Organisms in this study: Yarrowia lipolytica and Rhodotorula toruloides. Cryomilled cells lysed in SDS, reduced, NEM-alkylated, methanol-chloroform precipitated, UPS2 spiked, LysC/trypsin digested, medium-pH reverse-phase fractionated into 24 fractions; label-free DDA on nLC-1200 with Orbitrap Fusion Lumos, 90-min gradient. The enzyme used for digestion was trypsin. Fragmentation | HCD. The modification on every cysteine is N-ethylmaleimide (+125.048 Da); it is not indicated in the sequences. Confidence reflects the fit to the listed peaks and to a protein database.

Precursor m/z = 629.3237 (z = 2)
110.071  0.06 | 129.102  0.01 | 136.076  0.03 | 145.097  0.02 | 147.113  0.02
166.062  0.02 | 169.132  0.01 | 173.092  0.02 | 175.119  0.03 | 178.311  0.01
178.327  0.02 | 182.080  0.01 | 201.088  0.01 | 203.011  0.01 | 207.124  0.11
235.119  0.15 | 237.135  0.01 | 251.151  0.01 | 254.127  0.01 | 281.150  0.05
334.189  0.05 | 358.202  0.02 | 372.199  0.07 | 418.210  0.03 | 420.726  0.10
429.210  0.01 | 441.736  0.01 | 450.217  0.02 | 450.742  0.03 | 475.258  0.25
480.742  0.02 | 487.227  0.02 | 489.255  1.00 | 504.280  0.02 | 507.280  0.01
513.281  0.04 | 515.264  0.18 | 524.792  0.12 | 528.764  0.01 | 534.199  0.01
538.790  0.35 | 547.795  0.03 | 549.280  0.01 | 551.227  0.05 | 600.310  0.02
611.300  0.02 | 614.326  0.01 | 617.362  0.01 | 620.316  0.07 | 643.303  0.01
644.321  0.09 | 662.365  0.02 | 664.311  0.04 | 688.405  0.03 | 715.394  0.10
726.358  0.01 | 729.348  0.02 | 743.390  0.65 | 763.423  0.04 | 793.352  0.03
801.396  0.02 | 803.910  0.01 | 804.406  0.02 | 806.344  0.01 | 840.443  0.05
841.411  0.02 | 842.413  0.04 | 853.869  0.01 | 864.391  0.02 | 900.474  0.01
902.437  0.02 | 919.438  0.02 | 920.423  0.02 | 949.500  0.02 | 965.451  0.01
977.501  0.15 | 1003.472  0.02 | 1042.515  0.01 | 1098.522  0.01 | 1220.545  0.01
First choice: NRLEMVPHVY (confident, 99%)
Modified residues: none
Elemental formula: C56H88N16O15S
Precursor error: -0.6 ppm
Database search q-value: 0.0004
Measured neutral mass: 1256.633 Da
Explained peaks: 110.071 immonium H; 136.076 immonium Y; 182.080 y_1; 207.124 int(PH-CO); 235.119 int(PH); 237.135 int(HV); 254.127 b_2-NH3; 281.150 y_2; 334.189 int(VPH); 372.199 b_6++; 418.210 y_3; 420.726 b_7++; 480.742 b_8-NH3++; 489.255 b_8++; 513.281 b_4; 515.264 y_4; 538.790 b_9++; 614.326 y_5; 620.316 precursor-H2O++; 644.321 b_5; 715.394 a_6; 726.358 b_6-NH3; 743.390 b_6; 840.443 b_7; 977.501 b_8